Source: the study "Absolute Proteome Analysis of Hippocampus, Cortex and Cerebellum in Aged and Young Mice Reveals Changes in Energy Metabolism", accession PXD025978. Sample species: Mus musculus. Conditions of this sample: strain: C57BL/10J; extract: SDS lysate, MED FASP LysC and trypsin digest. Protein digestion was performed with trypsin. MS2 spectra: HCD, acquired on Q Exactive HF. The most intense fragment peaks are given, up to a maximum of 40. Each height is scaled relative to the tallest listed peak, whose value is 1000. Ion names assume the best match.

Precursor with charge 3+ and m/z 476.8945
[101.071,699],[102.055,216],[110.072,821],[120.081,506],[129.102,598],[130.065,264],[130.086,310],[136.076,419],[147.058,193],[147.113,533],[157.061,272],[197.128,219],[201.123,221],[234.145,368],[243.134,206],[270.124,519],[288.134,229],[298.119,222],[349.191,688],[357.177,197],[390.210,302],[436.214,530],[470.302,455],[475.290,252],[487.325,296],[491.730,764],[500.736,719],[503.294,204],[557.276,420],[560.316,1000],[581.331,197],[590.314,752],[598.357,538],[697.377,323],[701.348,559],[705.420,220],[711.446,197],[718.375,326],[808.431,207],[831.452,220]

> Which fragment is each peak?
390.21 [y4], 503.29 [y5], 560.32 [y6], 697.38 [y7], 349.19 [y7 2+], 436.21 [y9 2+], 500.74 [y10 2+], 557.28 [y11 2+], 491.73 [y10-H2O 2+], 298.12 [b2-H2O], 102.06 [a1], 288.13 [a2], 110.07 [Imm-H]

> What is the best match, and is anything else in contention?
* EWIECAHGIGGTR (99%)
Likely interfering peptide: KLEVQLQDLQSK, 3+, precursor 476.94. Ions: 147.11 [y1], 234.15 [y2], 475.29 [y4], 590.31 [y5], 598.36 [b5], 718.38 [y6]